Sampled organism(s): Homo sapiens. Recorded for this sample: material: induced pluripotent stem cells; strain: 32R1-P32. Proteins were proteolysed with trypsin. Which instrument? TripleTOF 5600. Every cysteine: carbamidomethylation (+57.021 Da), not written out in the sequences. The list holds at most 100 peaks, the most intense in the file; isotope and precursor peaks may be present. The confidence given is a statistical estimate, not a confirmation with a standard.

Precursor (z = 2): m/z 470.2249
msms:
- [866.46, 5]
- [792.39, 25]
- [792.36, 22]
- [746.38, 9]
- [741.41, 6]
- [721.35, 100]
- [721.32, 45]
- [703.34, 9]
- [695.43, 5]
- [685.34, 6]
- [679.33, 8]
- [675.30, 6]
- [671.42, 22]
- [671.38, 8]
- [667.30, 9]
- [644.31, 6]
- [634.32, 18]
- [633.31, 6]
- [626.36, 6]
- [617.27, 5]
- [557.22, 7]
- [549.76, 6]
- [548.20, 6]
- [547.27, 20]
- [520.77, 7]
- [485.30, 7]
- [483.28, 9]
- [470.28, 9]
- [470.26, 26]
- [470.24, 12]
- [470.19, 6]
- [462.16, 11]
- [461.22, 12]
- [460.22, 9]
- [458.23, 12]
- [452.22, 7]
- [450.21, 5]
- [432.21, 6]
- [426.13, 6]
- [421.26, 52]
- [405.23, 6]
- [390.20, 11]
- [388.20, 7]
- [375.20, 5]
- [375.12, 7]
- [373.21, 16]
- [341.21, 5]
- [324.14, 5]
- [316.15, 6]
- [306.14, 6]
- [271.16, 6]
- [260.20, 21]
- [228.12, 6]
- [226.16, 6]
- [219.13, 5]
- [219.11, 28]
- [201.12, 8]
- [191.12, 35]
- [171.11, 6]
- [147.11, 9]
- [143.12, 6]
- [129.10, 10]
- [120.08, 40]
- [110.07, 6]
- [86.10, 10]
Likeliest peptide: FASSGDDIK
Match confidence: 0.99
Could also be: -
Chemical formula: C40H62N10O16 | Monoisotopic mass: 938.4345 Da | Matched intensity: 40% | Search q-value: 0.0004 | Source protein: Protein NEDD1 (NEDD1, Q8NHV4) | Protein positions: 7-15 | Residues whose order the peaks leave open: G5-D7
Peak assignments:
86.10 → imm. L/I
120.08 → imm. F
147.11 → y1
191.12 → a2
219.11 → b2
260.20 → y2
306.14 → b3
461.22 → precursor-H2O++
547.27 → y5
617.27 → y6-NH3
634.32 → y6
703.34 → y7-H2O
721.35 → y7
792.39 → y8